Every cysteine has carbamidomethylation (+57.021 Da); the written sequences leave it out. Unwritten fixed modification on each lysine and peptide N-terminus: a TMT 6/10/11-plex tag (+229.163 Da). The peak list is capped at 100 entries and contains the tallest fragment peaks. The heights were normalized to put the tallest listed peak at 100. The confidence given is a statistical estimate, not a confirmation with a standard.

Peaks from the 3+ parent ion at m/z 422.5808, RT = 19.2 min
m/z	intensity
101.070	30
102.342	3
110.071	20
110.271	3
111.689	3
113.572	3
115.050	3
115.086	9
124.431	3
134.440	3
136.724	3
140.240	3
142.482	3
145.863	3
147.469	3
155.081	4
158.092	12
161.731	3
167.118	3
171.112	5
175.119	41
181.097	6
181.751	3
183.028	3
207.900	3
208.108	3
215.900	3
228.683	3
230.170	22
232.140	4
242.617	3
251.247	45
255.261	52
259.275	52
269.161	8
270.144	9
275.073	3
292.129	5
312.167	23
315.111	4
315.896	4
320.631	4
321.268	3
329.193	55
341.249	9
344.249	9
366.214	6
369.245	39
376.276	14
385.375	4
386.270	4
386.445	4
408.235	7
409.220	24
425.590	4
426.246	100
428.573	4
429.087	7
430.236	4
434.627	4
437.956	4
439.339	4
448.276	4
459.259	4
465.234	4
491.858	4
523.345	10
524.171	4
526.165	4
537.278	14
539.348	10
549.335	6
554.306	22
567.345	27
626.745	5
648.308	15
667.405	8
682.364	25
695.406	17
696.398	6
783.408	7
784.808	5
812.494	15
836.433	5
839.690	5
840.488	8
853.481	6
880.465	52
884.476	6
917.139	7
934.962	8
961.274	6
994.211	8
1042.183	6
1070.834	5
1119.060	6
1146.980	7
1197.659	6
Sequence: RPTQQPPGR - high
Calculated mass: 1264.7203 Da | Mass error: +0.2 ppm | Intensity explained: 46% | Observed mass: 1264.721 Da | Order not fixed by the main ion series: none
Peak annotations:
  101.07 immonium Q
  158.09 y1-NH3
  175.12 y1
  230.17 intact tag
  232.14 y2
  312.17 y3-NH3
  329.19 y3
  386.27 b1
  408.24 y4-H2O
  409.22 y4-NH3
  426.25 y4
  537.28 y5-NH3
  554.31 y5
  567.35 b3-NH3
  682.36 y6
  695.41 b4-NH3
  783.41 y7
  812.49 a5
  840.49 b5
  880.47 y8

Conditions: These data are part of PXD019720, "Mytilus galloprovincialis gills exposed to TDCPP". Organism of origin: Mytilus galloprovincialis. Sample conditions: run type: fraction series; material: gills; mixed conditions: control, solvent control (acetone) and TDCPP 10 µg/L at 7 and 28 days; extract: high pH reversed-phase peptide fraction; fraction: fraction 6. Digest: trypsin. The mass spectrometer used for acquisition was LTQ Orbitrap Elite.